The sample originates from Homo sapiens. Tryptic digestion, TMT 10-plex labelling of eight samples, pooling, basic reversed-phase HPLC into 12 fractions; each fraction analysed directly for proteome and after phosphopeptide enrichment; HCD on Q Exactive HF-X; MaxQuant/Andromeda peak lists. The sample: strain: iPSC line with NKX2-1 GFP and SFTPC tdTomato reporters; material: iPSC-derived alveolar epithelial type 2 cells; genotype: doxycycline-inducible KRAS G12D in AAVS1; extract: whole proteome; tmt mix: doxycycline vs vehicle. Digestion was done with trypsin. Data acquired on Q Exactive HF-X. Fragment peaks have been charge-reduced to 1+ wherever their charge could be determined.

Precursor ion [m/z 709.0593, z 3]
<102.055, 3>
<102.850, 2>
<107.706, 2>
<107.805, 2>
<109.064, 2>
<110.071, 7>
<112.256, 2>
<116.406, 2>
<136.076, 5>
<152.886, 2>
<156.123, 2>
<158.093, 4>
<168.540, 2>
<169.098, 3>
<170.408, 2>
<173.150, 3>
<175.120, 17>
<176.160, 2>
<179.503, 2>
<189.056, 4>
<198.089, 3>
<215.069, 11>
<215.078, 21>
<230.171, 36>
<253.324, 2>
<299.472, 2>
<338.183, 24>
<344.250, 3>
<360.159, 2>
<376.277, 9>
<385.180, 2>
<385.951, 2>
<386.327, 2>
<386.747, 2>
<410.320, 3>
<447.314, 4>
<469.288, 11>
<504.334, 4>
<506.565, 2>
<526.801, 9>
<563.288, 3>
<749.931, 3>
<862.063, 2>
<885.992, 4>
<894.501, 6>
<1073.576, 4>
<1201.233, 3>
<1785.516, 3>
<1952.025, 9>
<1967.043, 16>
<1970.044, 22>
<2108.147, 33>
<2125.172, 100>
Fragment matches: 175.120 (y1+), 338.183 (y2+), 469.288 (y5++), 526.801 (y6++), 386.747 (b5++), 1073.576 (b8+), 894.501 (b12++), 158.093 (y1-NH3+), 563.288 (y4-NH3+), 885.992 (b12-NH3++), 2125.172 (p+), 102.055 (immonium E), 136.076 (immonium Y), 230.171 (intact tag)
What it could be: {"(+229.16)-RVSISEGDDK(+229.16)IEYR": "90%"}
PTMs: a TMT 6/10/11-plex tag on the N-terminus and a TMT 6/10/11-plex tag on K10 | Calculated mass: 2124.1581 Da | Explained intensity: 53% | Backbone bonds with an ion: 5 of 13 | Protein's organism: Homo sapiens | Observed mass: 2124.156 Da | Residues whose order the peaks leave open: R1-S5, E6-D8, K10-E12